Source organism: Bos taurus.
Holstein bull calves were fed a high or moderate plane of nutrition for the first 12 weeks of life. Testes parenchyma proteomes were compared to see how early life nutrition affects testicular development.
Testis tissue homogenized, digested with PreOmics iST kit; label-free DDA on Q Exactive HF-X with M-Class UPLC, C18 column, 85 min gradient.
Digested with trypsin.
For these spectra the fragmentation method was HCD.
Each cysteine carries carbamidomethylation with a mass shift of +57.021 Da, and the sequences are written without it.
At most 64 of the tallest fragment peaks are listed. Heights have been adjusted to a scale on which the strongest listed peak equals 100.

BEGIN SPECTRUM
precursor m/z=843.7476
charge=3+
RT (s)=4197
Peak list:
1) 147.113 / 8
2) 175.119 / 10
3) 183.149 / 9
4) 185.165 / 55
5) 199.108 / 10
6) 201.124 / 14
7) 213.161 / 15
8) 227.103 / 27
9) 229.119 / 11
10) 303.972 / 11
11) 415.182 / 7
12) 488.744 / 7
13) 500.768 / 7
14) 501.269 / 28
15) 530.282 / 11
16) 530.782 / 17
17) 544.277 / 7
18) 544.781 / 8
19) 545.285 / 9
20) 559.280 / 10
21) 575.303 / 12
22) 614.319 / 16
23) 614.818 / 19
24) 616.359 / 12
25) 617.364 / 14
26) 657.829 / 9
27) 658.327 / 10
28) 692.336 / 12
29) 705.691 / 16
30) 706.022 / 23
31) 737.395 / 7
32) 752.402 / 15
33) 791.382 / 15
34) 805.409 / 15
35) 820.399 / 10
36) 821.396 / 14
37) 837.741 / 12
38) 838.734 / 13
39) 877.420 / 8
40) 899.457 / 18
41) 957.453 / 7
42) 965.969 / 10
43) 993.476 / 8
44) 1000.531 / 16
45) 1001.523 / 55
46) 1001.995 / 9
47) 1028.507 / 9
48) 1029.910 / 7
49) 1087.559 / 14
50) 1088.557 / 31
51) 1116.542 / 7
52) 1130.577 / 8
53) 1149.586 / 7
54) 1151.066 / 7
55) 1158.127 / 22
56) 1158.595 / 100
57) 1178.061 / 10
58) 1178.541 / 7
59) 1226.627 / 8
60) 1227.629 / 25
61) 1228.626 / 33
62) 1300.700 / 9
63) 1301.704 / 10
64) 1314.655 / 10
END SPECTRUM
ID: DLADLAAQEAEREGATEEAVRER
Chance of being right: 0.90
Alternatives: -
Mods: none
Chemical formula: C102H169N33O42
Calculated monoisotopic mass: 2528.2103 Da
Source protein: Methylthioribose-1-phosphate isomerase (MRI1, Q2NL31)
Position in protein: 102-124
Organism: Bos taurus
Marked peaks:
- 175.119: y1
- 201.124: a2
- 229.119: b2
- 415.182: b4
- 530.782: y9++
- 559.280: y10++
- 805.409: y22+++
- 821.396: b16++
- 837.741: parent-H2O+++
- 957.453: y17-NH3++
- 965.969: y17++
- 1151.066: y21++
- 1178.061: b22++